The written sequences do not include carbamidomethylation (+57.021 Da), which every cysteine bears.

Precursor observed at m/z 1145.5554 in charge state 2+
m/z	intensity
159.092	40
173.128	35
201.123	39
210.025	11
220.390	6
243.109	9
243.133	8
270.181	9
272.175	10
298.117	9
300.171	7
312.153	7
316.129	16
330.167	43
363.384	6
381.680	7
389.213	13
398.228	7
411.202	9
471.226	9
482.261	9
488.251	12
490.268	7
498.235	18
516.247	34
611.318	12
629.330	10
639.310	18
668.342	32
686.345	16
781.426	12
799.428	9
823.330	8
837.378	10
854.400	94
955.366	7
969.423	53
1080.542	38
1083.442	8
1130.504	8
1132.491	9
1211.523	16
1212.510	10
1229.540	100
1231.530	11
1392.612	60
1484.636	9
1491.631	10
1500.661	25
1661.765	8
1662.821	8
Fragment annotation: 389.213 y3; 639.310 y5; 854.400 y8; 201.123 b2; 330.167 b3; 516.247 b4; 629.330 b5; 686.345 b6; 799.428 b7; 837.378 y8-17; 1211.523 y11-17; 312.153 b3-18; 498.235 b4-18; 611.318 b5-18; 668.342 b6-18; 781.426 b7-18; 173.128 a2; 488.251 a4; 243.109 internal NQ; 243.133 internal LE; 270.181 internal GLV; 272.175 internal WI-28; 298.117 internal EW-18; 300.171 internal WI; 316.129 internal EW; 159.092 imm(W)
Top hit: SLEWIGLVYPYNGGTSYNQK with an M+1 precursor
Estimated confidence: highly likely
Alternative assignments: none found
Explained intensity: 55%
Precursor neutral mass: 2289.096 Da (M+1 peak)

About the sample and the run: Sample: Mus musculus. The study examines how loss of the IQ-motif protein IQCN causes sperm head defects and fertilization failure. Calmodulin was immunoprecipitated from testes of wild-type and Iqcn knockout mice (two per group) and co-precipitated proteins were quantified label-free by LC-MS to find calmodulin-binding proteins altered by IQCN loss. Conditions of this sample: strain: C57BL/6J; material: testis; time: 8 weeks of age; extract: calmodulin immunoprecipitation eluate. Proteolysis was carried out with trypsin. The peptides were measured on Q Exactive HF. The peak lists were processed by MaxQuant, which moves fragments of known charge to their 1+ m/z.